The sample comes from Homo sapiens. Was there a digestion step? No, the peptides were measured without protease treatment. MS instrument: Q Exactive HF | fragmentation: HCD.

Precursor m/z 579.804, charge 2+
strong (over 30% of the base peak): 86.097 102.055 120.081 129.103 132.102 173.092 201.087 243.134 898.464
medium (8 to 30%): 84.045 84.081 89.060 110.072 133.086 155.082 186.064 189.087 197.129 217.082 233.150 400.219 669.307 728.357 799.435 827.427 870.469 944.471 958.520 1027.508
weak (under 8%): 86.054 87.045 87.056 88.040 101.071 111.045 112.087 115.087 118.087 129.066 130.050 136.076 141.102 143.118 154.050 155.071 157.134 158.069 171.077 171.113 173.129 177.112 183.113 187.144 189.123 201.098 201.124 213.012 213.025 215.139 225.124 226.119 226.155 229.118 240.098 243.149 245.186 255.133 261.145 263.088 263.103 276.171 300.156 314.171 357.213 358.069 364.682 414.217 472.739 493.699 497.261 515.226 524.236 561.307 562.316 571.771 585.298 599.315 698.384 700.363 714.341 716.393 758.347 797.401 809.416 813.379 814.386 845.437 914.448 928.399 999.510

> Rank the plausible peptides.
AELEREVAEL
Certainty: firm, 99%
Not ruled out: none in contention

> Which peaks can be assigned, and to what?
84.045 -> Imm-E-H2O; 86.097 -> Imm-L/I; 102.055 -> Imm-E; 112.087 -> Imm-R-NH3; 132.102 -> y1; 143.118 -> internal-VA-CO; 171.113 -> internal-VA; 173.092 -> a2; 201.087 -> b2; 201.124 -> internal-EV-CO; 229.118 -> internal-EV; 243.134 -> y2-H2O; 261.145 -> y2; 300.156 -> internal-EVA; 314.171 -> b3; 364.682 -> b6 2+; 414.217 -> b7 2+; 599.315 -> b5; 698.384 -> y6-H2O; 700.363 -> a6; 716.393 -> y6; 728.357 -> b6; 799.435 -> a7; 809.416 -> b7-H2O; 827.427 -> b7; 845.437 -> y7; 870.469 -> a8; 898.464 -> b8; 958.520 -> y8; 999.510 -> a9; 1027.508 -> b9